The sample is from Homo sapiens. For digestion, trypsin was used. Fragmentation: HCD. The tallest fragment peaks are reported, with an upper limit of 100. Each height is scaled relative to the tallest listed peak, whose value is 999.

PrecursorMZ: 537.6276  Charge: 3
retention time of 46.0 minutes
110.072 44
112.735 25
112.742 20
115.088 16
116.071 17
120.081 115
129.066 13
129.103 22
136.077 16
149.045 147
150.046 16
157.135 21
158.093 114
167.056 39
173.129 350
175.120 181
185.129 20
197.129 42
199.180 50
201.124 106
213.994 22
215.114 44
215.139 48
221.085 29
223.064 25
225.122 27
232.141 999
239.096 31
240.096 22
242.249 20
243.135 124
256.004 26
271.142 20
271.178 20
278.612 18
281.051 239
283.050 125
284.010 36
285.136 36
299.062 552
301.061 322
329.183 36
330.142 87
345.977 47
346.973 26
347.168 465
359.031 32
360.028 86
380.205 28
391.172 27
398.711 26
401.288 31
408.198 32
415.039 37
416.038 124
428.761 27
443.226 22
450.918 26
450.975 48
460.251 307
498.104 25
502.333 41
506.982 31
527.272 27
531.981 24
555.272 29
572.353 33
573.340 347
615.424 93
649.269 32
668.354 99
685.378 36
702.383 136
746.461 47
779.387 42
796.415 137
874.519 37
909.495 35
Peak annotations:
175.120 y1 +R
232.141 y2 +G
347.168 y3 +N[Deamidated]
460.251 y4 +I
573.340 y5 +L
702.383 y6 +E
271.142 b3 +NGV
408.198 b4 +H
555.272 b5 +F
668.354 b6 +L
796.415 b7 +Q
398.711 b7 2+
909.495 b8 +L
158.093 y1-NH3
215.114 y2-NH3
330.142 y3-NH3
443.226 y4-NH3
391.172 b4-NH3
779.387 b7-NH3
380.205 a4
527.272 a5
215.139 internal LE-CO
225.122 internal LE-H2O
243.135 internal LE
285.136 internal HF
110.072 immonium H
120.081 immonium F
Likeliest peptide: NGVHFLQLELIN[Deamidated]GR (99%)
Modifications: deamidation on N12
Calculated monoisotopic mass: 1609.8576 Da
Precursor mass error: +2.1 ppm
Explained intensity: 52%
Cleavages seen: 11 of 13
Protein match: Guanine nucleotide-exchange factor SEC12 (PREB, Q9HCU5)
Residues: 43-56
Organism: Homo sapiens
Order not fixed by the main ion series: N1-V3